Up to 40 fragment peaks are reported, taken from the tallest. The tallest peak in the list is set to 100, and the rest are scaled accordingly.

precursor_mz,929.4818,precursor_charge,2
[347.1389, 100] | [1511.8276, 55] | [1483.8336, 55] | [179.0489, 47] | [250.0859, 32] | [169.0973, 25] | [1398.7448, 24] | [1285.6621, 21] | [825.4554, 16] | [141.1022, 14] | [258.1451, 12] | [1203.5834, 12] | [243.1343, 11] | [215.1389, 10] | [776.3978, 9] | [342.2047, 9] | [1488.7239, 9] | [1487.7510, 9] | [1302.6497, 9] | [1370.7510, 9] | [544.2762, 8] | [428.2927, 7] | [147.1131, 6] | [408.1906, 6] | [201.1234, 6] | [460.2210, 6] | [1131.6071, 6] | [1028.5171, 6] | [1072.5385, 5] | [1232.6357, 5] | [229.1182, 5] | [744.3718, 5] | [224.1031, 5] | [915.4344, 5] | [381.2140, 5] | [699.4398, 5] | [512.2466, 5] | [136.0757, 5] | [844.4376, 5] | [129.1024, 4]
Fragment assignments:
- 179.0489: y1 +C[Carbamidomethyl]
- 250.0859: y2 +A
- 347.1389: y3 +P
- 460.2210: y4 +I
- 844.4376: y7 +RDI
- 1072.5385: y9 +LD
- 1203.5834: y10 +M
- 1302.6497: y11 +V
- 1487.7510: y13 +GQ
- 744.3718: y13 2+
- 258.1451: b3 +SGL
- 1285.6621: b12
- 1398.7448: b13 +I
- 1511.8276: b14 +I
- 1370.7510: a13
- 1483.8336: a14
- 141.1022: int. PA-CO
- 169.0973: int. PA
- 201.1234: int. LD-CO
- 229.1182: int. LD
- 342.2047: int. DII
Likeliest peptide: SGLLGQVMLDRDIIPAC[Carbamidomethyl] (very strong, 99%)
Mods: carbamidomethylation on C17
Mass error: +0.1 ppm
Intensity explained: 78%
Backbone bonds with an ion: 11 of 16

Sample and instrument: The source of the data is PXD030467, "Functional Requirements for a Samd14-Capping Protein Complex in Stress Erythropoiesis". Sample conditions: organism: Mus musculus; material: G1E-ΔEnh cells, anti-HA pulldown. The instrument in this experiment was Q Exactive.